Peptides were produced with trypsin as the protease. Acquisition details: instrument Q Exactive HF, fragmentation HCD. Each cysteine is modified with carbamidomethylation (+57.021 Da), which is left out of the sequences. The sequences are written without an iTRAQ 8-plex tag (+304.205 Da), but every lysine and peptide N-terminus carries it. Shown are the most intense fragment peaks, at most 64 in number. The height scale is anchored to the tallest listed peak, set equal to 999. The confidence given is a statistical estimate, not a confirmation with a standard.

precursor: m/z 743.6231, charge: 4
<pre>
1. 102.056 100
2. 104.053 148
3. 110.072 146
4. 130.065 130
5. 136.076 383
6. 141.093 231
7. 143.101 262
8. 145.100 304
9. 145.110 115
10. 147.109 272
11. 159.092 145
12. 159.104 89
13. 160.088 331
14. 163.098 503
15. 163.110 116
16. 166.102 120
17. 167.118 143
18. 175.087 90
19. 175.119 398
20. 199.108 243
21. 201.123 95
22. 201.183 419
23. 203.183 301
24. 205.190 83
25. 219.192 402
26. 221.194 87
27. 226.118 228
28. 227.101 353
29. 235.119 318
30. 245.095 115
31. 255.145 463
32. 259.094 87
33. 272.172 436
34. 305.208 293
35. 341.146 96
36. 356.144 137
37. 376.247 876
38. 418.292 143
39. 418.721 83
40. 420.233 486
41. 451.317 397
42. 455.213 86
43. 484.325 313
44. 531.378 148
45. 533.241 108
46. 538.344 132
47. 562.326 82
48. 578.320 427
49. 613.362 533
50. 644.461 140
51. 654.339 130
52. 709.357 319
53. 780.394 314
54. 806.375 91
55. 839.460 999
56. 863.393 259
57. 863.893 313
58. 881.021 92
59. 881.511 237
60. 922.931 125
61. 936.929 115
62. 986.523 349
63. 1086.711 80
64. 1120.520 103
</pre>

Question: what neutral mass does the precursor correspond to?
Evaluating 4 × (m/z − 1.00728) gives 2970.463 Da.

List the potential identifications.
AWM[Oxidation]APQDQPHENFIFPEEVLPR
Estimated confidence: very likely
Competing matches: AW[Oxidation]MAPQDQPHENFIFPEEVLPR [long shot]
Localization is not certain.

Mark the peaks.
102.056 imm. E
104.053 imm. M
110.072 imm. H
159.092 imm. W
175.119 y(1)
199.108 internal PE-CO
226.118 internal PQ
227.101 internal PE
235.119 internal PH
255.145 y(2)-NH3
272.172 y(2)
305.208 cleaved tag
341.146 internal PQD
356.144 internal PEE
376.247 b(1)
420.233 y(7)++
455.213 internal PEEV
484.325 y(4)
562.326 b(2)
613.362 y(5)
709.357 b(3)
780.394 b(4)
806.375 b(11)++
839.460 y(7)
863.393 b(12)++
863.893 b(12)++ isotope
936.929 b(13)++
986.523 y(8)
1120.520 b(7)

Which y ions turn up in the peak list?
y1, y2, y4, y5, y7 and y8.